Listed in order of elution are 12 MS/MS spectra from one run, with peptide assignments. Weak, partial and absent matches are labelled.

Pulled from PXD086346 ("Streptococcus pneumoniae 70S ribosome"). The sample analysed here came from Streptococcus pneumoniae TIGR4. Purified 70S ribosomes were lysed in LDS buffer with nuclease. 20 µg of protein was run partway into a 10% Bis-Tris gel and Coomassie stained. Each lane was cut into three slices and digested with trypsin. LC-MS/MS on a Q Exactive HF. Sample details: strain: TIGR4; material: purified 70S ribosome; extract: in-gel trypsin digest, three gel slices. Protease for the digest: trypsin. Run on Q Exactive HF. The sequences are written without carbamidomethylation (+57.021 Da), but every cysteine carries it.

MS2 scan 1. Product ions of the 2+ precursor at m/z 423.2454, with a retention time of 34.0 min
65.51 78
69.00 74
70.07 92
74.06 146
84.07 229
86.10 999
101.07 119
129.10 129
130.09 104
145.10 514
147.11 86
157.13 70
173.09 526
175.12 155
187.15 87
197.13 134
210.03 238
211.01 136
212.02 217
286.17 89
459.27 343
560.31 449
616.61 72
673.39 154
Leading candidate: TAITGGGLR
Confidence: high
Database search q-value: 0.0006
Fragment annotation: a(1) at 74.06; Imm-L/I at 86.10; a(2) at 145.10; b(2) at 173.09; y(1) at 175.12; y(5) at 459.27; y(6) at 560.31; y(7) at 673.39

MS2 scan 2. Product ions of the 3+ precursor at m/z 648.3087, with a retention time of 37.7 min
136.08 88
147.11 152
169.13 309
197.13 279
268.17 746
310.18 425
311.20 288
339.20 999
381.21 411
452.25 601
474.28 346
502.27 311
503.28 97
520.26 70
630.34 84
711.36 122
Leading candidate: SSVNNSNNNSTITQTAYK
Confidence: low
Fragment annotation: Imm-Y at 136.08; y(1) at 147.11; y(2) at 310.18; y(3) at 381.21; y(6) at 711.36

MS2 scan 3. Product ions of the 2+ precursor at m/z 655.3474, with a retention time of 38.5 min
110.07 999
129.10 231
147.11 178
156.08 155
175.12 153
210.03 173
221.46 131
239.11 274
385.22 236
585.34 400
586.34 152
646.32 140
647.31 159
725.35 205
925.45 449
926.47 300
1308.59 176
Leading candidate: LSLRDPQDTHK
Confidence: fairly high
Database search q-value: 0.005
Fragment annotation: Imm-H at 110.07; y(1)-H2O at 129.10; y(1) at 147.11; internal TH at 239.11; y(3) at 385.22; b(5) at 585.34; y(6) at 725.35

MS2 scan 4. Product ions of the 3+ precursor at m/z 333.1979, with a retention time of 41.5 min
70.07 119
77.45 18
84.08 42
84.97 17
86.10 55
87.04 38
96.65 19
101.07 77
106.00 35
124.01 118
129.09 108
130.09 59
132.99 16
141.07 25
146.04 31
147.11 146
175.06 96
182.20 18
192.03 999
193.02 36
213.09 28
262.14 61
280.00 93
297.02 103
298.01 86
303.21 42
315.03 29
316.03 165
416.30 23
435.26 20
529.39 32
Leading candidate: GAPDQLLKR
Confidence: fairly high
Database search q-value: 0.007
Fragment annotation: Imm-P at 70.07; Imm-K-NH3 at 84.08; Imm-L/I at 86.10; a(2) at 101.07; y(2) at 303.21; y(3) at 416.30; y(7)++ at 435.26; y(4) at 529.39

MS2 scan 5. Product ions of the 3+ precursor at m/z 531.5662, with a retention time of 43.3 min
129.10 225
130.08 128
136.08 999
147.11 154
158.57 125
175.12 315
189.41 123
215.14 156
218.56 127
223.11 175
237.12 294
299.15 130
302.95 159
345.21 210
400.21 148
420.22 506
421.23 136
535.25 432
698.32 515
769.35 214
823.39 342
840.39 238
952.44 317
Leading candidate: YSSSEAQAAYDSASR
Confidence: fairly high
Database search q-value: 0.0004
Fragment annotation: Imm-Y at 136.08; y(1) at 175.12; a(2) at 223.11; y(4) at 420.22; y(5) at 535.25; y(6) at 698.32; y(7) at 769.35; y(8) at 840.39

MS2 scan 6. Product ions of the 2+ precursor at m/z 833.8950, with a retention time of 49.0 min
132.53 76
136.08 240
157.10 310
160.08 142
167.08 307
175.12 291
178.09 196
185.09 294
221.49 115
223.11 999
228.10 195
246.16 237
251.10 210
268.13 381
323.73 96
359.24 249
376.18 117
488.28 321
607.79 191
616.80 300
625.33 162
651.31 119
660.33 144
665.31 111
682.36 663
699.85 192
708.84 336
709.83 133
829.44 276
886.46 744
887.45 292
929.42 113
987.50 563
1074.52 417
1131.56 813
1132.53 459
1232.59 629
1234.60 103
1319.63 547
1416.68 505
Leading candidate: SYPSTGSTGFGHEIAR
Confidence: high
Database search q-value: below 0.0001
Fragment annotation: Imm-Y at 136.08; internal PS-CO at 157.10; internal PS-H2O at 167.08; y(1) at 175.12; internal PS at 185.09; a(2) at 223.11; y(2) at 246.16; b(2) at 251.10; y(3) at 359.24; y(4) at 488.28; y(12)-H2O++ at 607.79; y(12)++ at 616.80; y(5) at 625.33; y(13)-H2O++ at 651.31; y(6) at 682.36; y(14)++ at 708.84; y(7) at 829.44; y(8) at 886.46; y(9) at 987.50; y(10) at 1074.52; y(11) at 1131.56; y(12) at 1232.59; y(13) at 1319.63; y(14) at 1416.68

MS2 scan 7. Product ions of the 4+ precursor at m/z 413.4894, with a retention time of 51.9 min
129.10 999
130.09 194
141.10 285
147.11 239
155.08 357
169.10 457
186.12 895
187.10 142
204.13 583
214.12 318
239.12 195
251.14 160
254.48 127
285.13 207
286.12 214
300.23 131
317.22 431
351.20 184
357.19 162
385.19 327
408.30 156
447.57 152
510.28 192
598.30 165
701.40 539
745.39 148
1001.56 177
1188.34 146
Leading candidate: VNVSLHTAKPGMVIGK
Confidence: fairly high
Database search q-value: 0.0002
Fragment annotation: y(1)-H2O at 129.10; y(1)-NH3 at 130.09; y(1) at 147.11; internal PG at 155.08; a(2) at 186.12; y(2) at 204.13; b(2) at 214.12; internal PGM at 286.12; y(3) at 317.22; y(7)++ at 351.20; internal PGMV at 385.19; y(7) at 701.40; y(10) at 1001.56

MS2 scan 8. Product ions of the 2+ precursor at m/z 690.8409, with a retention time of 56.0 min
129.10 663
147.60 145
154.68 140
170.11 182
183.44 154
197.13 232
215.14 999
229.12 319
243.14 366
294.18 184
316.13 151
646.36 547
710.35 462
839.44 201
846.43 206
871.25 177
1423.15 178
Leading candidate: EILDAEPAM[+15.9949]TFK
Confidence: fairly high
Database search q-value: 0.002
Fragment annotation: y(1)-H2O at 129.10; a(2) at 215.14; b(2) at 243.14; y(2) at 294.18; y(6) at 710.35

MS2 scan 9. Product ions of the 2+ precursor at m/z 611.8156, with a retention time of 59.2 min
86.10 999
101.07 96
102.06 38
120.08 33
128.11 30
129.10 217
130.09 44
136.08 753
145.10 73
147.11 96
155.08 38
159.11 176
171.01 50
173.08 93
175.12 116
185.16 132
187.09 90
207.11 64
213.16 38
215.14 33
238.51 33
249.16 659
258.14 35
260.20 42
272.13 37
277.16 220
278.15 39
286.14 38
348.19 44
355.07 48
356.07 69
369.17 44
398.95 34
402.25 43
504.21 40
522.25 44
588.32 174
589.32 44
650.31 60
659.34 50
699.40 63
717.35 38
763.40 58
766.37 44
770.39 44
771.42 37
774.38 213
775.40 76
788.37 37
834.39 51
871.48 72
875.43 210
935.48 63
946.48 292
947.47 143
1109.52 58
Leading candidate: IYATGEWLNR
Confidence: high
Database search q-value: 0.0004
Fragment annotation: Imm-L/I at 86.10; Imm-E at 102.06; Imm-Y at 136.08; y(1) at 175.12; a(2) at 249.16; y(2)-NH3 at 272.13; b(2) at 277.16; b(3) at 348.19; y(4) at 588.32; y(6) at 774.38; y(7) at 875.43; y(8) at 946.48; y(9) at 1109.52

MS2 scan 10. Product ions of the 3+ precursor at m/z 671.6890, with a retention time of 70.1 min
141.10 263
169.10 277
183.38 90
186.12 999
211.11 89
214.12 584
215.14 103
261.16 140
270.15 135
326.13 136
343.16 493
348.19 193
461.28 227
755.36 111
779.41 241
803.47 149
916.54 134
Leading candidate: NVEIPATDEQLDKVLSNK
Confidence: fairly high
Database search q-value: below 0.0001
Fragment annotation: internal PA-CO at 141.10; internal PA at 169.10; a(2) at 186.12; b(2) at 214.12; y(2) at 261.16; b(3)-NH3 at 326.13; b(3) at 343.16; y(3) at 348.19; y(4) at 461.28; y(14)++ at 779.41; y(7) at 803.47; y(8) at 916.54

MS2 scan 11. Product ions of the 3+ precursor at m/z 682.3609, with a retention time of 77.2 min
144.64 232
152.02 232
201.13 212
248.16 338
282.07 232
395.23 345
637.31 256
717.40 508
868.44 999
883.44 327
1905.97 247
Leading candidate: KVTSVAMPSYIGSSLEFTK
Confidence: low
Fragment annotation: internal VT at 201.13; y(2) at 248.16; y(3) at 395.23; b(7) at 717.40; y(8) at 868.44

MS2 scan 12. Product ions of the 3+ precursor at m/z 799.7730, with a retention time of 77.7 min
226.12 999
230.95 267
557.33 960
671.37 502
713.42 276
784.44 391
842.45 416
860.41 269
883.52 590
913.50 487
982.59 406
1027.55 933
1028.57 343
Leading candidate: KGATELLEANPQYVVLNPLEAK
Confidence: fairly high
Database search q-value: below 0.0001
Fragment annotation: internal PQ at 226.12; y(5) at 557.33; y(6) at 671.37; b(7) at 713.42; y(7) at 784.44; b(8) at 842.45; y(8) at 883.52; b(9) at 913.50; y(9) at 982.59; b(10) at 1027.55